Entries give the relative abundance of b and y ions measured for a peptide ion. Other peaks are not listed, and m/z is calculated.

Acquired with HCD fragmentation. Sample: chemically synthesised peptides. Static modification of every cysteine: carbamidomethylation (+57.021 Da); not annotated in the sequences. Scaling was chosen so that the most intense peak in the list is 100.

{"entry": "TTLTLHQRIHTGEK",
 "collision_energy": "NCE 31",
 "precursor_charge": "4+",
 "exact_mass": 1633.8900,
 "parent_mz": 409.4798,
 "MZ": [147.113, 203.103, 276.155, 286.145, 316.187, 333.177, 369.200, 406.895, 417.234, 420.738, 434.225, 434.914, 440.577, 476.272, 478.272, 484.767, 511.955, 532.814, 553.297, 571.283, 609.839, 660.363, 684.367, 716.905, 840.469, 951.537, 968.527, 1105.586],
 "rel": [34, 18, 5, 2, 7, 12, 20, 9, 3, 6, 20, 7, 29, 12, 25, 28, 7, 11, 72, 8, 45, 100, 4, 6, 4, 3, 6, 4],
 "label": ["y1", "b2", "y2", "y5++", "b3", "y3", "y9+++", "y10+++", "b4", "y7++", "y4", "b11+++", "y11+++", "b8++", "y12+++", "y8++", "y13+++", "b9++", "y9++", "y5", "y10++", "y11++", "y6", "y12++", "y7", "b8", "y8", "y9"]}

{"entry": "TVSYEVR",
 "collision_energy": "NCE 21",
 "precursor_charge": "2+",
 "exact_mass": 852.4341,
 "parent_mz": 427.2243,
 "MZ": [175.119, 201.123, 274.187, 283.650, 288.155, 327.166, 376.701, 403.230, 451.219, 566.293, 580.261, 653.325, 752.394],
 "rel": [1, 30, 3, 1, 2, 1, 1, 3, 1, 6, 1, 100, 2],
 "label": ["y1", "b2", "y2", "y4++", "b3", "y5++", "y6++", "y3", "b4", "y4", "b5", "y5", "y6"]}

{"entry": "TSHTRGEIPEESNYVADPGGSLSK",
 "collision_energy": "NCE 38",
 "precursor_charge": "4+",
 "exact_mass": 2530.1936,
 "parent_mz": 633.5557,
 "MZ": [147.113, 189.087, 234.145, 323.182, 327.170, 347.229, 380.695, 385.183, 427.194, 434.261, 441.725, 490.251, 548.304, 554.773, 583.295, 619.294, 640.316, 645.357, 662.810, 712.339, 719.831, 760.384, 769.359, 801.363, 831.421, 882.443, 930.489, 1108.538, 1237.581, 1438.656],
 "rel": [8, 5, 14, 27, 2, 8, 1, 4, 2, 5, 18, 7, 17, 22, 3, 26, 3, 100, 20, 2, 30, 12, 25, 10, 23, 63, 4, 5, 4, 4],
 "label": ["y1", "b2", "y2", "y7++", "b9+++", "y3", "y8++", "b7++", "b4", "y4", "b8++", "b9++", "y6", "b10++", "b5", "b11++", "b6", "y7", "b12++", "y14++", "b13++", "y8", "b7", "b14++", "y9", "b8", "y10", "b10", "b11", "b13"]}

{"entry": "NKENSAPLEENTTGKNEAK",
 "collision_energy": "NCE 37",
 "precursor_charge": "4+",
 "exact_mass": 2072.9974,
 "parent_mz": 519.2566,
 "MZ": [147.113, 218.150, 372.188, 461.235, 477.576, 573.263, 610.791, 611.294, 644.300, 646.352, 667.333, 715.860, 747.400, 848.447, 962.490, 1091.533, 1220.575, 1333.659],
 "rel": [100, 58, 21, 47, 36, 97, 81, 67, 28, 50, 56, 70, 58, 32, 60, 29, 49, 23],
 "label": ["y1", "y2", "b3", "y4", "y13+++", "b5", "y11++", "y17+++", "b6", "y6", "y12++", "y13++", "y7", "y8", "y9", "y10", "y11", "y12"]}

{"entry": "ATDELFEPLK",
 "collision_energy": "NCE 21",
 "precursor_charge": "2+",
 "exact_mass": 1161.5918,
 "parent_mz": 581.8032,
 "MZ": [147.113, 173.092, 260.197, 288.119, 357.250, 417.162, 438.247, 486.292, 495.761, 530.246, 546.285, 633.361, 677.314, 746.445, 806.357, 875.487, 903.409, 990.514, 1016.494, 1091.562],
 "rel": [13, 64, 2, 13, 45, 30, 1, 40, 14, 36, 24, 92, 15, 49, 15, 28, 1, 100, 7, 4],
 "label": ["y1", "b2", "y2", "b3", "y3", "b4", "y7++", "y4", "y8++", "b5", "y9++", "y5", "b6", "y6", "b7", "y7", "b8", "y8", "b9", "y9"]}

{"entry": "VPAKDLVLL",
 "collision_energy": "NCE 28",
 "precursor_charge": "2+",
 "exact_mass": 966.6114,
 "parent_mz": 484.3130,
 "MZ": [132.102, 197.128, 245.186, 268.166, 312.689, 362.224, 396.261, 418.766, 434.779, 511.287, 624.372, 700.460, 723.440, 771.497, 836.524, 868.550],
 "rel": [22, 6, 50, 1, 3, 6, 4, 7, 100, 2, 35, 3, 73, 15, 27, 22],
 "label": ["y1", "b2", "y2", "b3", "b6++", "b7++", "b4", "b8++", "y8++", "b5", "b6", "y6", "b7", "y7", "b8", "y8"]}

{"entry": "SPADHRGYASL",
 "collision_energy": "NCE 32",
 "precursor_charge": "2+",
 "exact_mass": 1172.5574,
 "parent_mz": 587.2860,
 "MZ": [132.102, 185.092, 219.134, 256.129, 290.171, 361.172, 371.156, 402.212, 442.704, 459.725, 478.223, 495.244, 508.215, 521.739, 543.770, 664.316, 666.357, 721.338, 803.416, 884.401, 918.443, 955.438, 989.480, 1042.470, 1086.533],
 "rel": [11, 35, 27, 16, 2, 2, 22, 6, 34, 6, 71, 14, 5, 46, 100, 7, 15, 3, 69, 11, 48, 18, 62, 2, 4],
 "label": ["y1", "b2", "y2", "b3", "y3", "b7++", "b4", "y7++", "b8++", "y8++", "b9++", "y9++", "b5", "b10++", "y10++", "b6", "y6", "b7", "y7", "b8", "y8", "b9", "y9", "b10", "y10"]}

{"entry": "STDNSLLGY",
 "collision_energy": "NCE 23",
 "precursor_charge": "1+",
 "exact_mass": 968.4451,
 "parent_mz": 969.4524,
 "MZ": [239.103, 352.187, 418.157, 465.271, 505.189, 552.303, 618.273, 666.346, 731.357, 781.373, 788.378],
 "rel": [2, 5, 14, 11, 26, 8, 76, 3, 100, 5, 43],
 "label": ["y2", "y3", "b4", "y4", "b5", "y5", "b6", "y6", "b7", "y7", "b8"]}